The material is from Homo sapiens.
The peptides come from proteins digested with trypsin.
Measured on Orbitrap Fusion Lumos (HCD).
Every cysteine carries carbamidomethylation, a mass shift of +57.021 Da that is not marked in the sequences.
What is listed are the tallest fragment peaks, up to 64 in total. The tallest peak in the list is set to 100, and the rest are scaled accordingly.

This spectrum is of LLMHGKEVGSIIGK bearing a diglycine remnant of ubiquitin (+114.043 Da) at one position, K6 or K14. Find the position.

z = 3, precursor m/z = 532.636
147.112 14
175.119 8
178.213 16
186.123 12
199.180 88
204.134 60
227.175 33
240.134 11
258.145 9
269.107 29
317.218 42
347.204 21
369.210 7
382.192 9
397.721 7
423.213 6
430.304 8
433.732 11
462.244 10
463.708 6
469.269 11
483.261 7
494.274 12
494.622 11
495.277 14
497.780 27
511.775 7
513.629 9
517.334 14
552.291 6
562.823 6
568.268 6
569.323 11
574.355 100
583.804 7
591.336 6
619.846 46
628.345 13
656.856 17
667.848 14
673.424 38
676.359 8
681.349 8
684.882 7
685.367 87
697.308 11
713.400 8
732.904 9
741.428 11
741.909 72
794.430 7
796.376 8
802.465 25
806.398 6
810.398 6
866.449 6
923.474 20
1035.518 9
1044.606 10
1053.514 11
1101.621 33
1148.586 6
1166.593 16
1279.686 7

K6 fits y2+ at 204.134, y3+ at 317.218 and y6+ at 574.355; the alternative, K14, fails to. The site is K6, that is, LLMHGK[+114.0429]EVGSIIGK.

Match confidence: 99%
Peak labels: y1+ = 147.11; y2-H2O+ = 186.12; a2+ = 199.18; y2+ = 204.13; b2+ = 227.18; internal GSI-H2O = 240.13; internal GSI = 258.15; internal MH = 269.11; y3+ = 317.22; internal LMH = 382.19; b6++ = 397.72; y4+ = 430.30; b7++ = 462.24; b4+ = 495.28; b8++ = 511.78; y5+ = 517.33; b5+ = 552.29; internal MHGK[+114.0429] = 568.27; y6+ = 574.36; b10++ = 583.80; y11++ = 619.85; y7+ = 673.42; y12-H2O++ = 676.36; y12++ = 685.37; y13-H2O++ = 732.90; y13++ = 741.91; b6+ = 794.43; y8+ = 802.47; b7+ = 923.47; y9+ = 1044.61; y10+ = 1101.62; b10-H2O+ = 1148.59; b10+ = 1166.59; b11+ = 1279.69